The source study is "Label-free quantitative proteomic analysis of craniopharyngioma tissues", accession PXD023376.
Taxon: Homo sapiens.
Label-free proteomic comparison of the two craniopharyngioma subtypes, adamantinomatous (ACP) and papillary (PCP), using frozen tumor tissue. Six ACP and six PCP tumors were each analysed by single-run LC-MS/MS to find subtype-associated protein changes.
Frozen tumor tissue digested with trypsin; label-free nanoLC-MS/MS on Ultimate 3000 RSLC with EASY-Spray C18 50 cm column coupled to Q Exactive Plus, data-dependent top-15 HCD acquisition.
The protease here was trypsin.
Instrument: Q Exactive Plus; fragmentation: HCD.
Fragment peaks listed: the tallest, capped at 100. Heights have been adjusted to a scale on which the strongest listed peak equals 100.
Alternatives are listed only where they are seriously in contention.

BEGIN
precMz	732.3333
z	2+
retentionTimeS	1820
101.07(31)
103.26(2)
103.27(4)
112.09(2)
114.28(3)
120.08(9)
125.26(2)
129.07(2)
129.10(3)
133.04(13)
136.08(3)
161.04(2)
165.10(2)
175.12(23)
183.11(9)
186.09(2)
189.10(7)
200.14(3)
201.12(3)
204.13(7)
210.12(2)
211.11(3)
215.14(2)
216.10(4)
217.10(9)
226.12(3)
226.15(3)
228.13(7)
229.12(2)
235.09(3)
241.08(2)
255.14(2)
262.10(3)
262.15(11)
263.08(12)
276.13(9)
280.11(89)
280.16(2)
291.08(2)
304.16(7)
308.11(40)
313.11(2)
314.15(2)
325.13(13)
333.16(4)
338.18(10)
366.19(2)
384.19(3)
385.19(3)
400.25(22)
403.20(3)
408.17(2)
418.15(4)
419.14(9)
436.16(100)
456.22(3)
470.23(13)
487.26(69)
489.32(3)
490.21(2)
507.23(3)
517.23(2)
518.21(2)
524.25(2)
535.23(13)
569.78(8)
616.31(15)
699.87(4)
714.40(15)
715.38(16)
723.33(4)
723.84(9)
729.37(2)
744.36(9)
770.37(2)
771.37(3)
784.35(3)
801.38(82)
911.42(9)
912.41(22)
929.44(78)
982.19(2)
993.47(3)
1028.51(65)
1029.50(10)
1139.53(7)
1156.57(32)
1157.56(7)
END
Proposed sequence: C[+57.0215]FQVQGQEPQSR, probable
Mods: carbamidomethylation on C1
Calculated monoisotopic mass: 1462.6623 Da
Error: -7.0 ppm
Bond coverage: 9 of 11
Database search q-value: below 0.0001
Source protein: C-type mannose receptor 2 (MRC2, Q9UBG0)
Neutral mass: 1462.652 Da
Marked peaks: 175.12: y1, 262.15: y2, 487.26: y4, 616.31: y5, 744.36: y6, 801.38: y7, 929.44: y8, 1028.51: y9, 1156.57: y10, 308.11: b2, 436.16: b3, 535.23: b4, 470.23: y4-NH3, 784.35: y7-NH3, 912.41: y8-NH3, 456.22: y8-H2O 2+, 1139.53: y10-NH3, 569.78: y10-H2O 2+, 418.15: b3-H2O, 419.14: b3-NH3, 518.21: b4-NH3, 133.04: a1, 280.11: a2, 408.17: a3, 507.23: a4, 723.33: p-H2O 2+, 186.09: QG internal, 200.14: QV-CO internal, 216.10: QS internal, 226.12: PQ internal, 228.13: QV internal, 276.13: FQ internal, 101.07: immonium Q, 112.09: immonium R-NH3, 120.08: immonium F